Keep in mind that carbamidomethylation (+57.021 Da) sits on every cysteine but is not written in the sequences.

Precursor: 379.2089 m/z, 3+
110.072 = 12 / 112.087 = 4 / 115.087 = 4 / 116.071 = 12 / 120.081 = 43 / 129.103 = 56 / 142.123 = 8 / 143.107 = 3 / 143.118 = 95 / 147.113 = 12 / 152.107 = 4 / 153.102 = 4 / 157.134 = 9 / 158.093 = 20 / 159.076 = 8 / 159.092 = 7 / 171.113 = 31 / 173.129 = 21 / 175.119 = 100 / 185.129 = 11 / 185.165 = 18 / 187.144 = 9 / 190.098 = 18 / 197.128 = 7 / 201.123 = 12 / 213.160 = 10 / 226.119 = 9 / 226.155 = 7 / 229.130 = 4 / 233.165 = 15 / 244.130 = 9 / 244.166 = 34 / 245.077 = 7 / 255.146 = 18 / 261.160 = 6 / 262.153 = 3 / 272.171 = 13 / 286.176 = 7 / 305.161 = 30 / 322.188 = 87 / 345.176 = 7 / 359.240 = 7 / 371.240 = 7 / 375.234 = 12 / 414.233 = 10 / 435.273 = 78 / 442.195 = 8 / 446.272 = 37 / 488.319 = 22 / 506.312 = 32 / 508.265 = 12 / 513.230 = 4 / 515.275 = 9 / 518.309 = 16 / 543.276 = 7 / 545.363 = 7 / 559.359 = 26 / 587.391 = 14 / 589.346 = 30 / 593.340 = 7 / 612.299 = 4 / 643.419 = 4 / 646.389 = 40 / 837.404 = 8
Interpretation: GLKDESALFR
Probability: 0.99
Formula: C50H82N14O16
Theoretical neutral mass: 1134.6033 Da
Error: +1.4 ppm
Intensity explained: 52%
Bonds covered: 8 of 9
Protein: Deoxyhypusine hydroxylase (lia1, Q7S891)
Protein positions: 219-228
Organism: Neurospora crassa
Residues whose order the peaks leave open: G1-L2
Identified fragments:
  112.087 imm(R-NH3)
  120.081 imm(F)
  143.118 a(2)
  153.102 b(2)-H2O
  157.134 int(AL-CO)
  158.093 y(1)-NH3
  159.076 int(SA)
  171.113 b(2)
  175.119 y(1)
  185.129 int(AL)
  233.165 int(LF-CO)
  244.130 int(KD)
  245.077 int(DE)
  261.160 int(LF)
  305.161 y(2)-NH3
  322.188 y(2)
  414.233 b(4)
  435.273 y(3)
  506.312 y(4)
  543.276 b(5)
  593.340 y(5)
  612.299 b(6)-H2O
  837.404 y(7)

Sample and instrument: Origin (species): Neurospora crassa. Conditions of this sample: strain: FGSC 2489; genotype: wild type; medium: Vogel's salts, pre-grown on 2% sucrose; treatment: D-xylose; dose: 2 mM; time: 2 minute. Digestion was done with trypsin. Analysis was carried out on Q Exactive.